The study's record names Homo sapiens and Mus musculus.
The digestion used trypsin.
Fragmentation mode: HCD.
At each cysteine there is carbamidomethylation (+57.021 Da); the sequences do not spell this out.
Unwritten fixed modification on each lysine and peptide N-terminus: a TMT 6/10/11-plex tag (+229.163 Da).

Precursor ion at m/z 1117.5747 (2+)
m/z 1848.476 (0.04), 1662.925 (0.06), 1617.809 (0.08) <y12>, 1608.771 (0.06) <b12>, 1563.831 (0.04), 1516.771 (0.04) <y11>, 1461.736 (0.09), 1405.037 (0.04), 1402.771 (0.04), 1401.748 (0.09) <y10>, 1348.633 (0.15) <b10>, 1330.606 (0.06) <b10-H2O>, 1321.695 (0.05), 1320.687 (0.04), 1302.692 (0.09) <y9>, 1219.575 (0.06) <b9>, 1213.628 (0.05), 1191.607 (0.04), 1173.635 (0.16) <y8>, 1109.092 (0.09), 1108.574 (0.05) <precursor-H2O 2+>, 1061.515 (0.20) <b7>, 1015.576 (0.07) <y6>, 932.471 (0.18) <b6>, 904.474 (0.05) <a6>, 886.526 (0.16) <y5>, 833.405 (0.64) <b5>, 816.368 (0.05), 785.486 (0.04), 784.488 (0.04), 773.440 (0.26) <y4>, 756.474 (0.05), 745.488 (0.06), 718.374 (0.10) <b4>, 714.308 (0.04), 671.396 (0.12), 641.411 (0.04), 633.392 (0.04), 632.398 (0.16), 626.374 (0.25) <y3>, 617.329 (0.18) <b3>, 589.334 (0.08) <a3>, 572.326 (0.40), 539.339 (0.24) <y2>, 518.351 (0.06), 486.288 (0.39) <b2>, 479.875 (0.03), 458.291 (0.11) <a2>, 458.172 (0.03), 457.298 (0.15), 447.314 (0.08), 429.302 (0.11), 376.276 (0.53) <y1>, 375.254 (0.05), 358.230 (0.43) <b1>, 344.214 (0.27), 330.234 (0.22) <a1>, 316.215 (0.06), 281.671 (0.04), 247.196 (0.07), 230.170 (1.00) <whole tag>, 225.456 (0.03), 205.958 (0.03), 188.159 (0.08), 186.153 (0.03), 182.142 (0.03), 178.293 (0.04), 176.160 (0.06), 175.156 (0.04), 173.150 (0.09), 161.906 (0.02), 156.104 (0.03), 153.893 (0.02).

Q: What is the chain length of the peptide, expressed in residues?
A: Length: 15 residues.

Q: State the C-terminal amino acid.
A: Lysine, i.e. K.

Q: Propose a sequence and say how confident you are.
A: QQMTDVEGTELFSYK
Conf.: high
Close rivals: -